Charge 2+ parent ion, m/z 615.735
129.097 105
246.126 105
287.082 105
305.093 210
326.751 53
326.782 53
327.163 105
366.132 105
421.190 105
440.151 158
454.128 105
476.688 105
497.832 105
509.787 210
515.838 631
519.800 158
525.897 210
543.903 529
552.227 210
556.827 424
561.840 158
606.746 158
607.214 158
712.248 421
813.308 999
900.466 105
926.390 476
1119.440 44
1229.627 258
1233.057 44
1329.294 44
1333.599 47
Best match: SGC(+57.02)LTC(+57.02)MNC(+57.02)K 0.90
Mods: carbamidomethylation on C3, carbamidomethylation on C6 and carbamidomethylation on C9
Molecular formula: C45H79N15O17S4
Monoisotopic mass: 1229.4661 Da
Matched intensity: 40%
Source protein: Galacturonokinase (CEY00_Acc33203, A0A2R6P4L1)
Taxon: Actinidia chinensis
Observed mass: 1229.455 Da
Order taken from the database: S1-C3, N8-K10
Peak assignments:
| m/z | ion |
|---|---|
| 813.308 | y(6) |
| 926.390 | y(7) |
| 712.248 | y(5) |
| 305.093 | b(3) |
| 552.227 | y(4) |
| 606.746 | p-H2O(2+) |
| 287.082 | b(3)-H2O |
| 421.190 | y(3) |

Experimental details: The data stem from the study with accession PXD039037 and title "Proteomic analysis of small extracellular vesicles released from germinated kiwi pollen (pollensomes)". The sample analysed here came from Actinidia chinensis. Recorded for this sample: material: extracellular vesicles from pollen; treatment: germinated pollen; medium: germination medium (10% sucrose, boric acid, calcium nitrate). Proteolysis: trypsin. The mass spectrometer was TripleTOF 6600.